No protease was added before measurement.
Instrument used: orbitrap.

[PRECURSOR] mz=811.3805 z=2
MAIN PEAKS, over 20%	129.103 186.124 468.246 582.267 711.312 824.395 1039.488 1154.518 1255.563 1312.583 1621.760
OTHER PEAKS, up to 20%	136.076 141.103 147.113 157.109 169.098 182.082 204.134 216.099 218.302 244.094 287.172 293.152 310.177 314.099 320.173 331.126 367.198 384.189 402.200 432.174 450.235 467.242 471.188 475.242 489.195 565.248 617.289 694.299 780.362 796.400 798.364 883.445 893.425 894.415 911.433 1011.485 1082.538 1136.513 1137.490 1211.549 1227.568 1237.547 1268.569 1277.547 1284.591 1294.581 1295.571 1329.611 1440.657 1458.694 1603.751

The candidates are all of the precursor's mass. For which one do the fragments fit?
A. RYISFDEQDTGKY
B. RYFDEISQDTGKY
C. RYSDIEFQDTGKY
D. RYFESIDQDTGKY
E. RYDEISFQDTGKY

RYFDEISQDTGKY, option B. Matched b and y ions by option: 11 for A, 15 for B, 11 for C, 13 for D and 11 for E.

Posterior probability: 99%
Marked peaks: 136.08 (Y immonium), 182.08 (y1), 186.12 (int. GK), 216.10 (int. SQ), 244.09 (int. QD), 287.17 (int. TGK), 293.15 (y2-NH3), 310.18 (y2), 320.17 (b2), 331.13 (int. SQD), 367.20 (y3), 402.20 (int. DTGK), 432.17 (int. SQDT), 450.24 (y4-H2O), 467.24 (b3), 468.25 (y4), 582.27 (b4), 711.31 (b5), 780.36 (y7-H2O), 796.40 (a6), 798.36 (y7), 824.40 (b6), 893.43 (b7-H2O), 911.43 (b7), 1011.49 (a8), 1039.49 (b8), 1136.51 (b9-H2O), 1137.49 (b9-NH3), 1154.52 (b9), 1227.57 (a10), 1237.55 (b10-H2O), 1255.56 (b10), 1284.59 (a11), 1294.58 (b11-H2O), 1312.58 (b11), 1621.76 (precursor)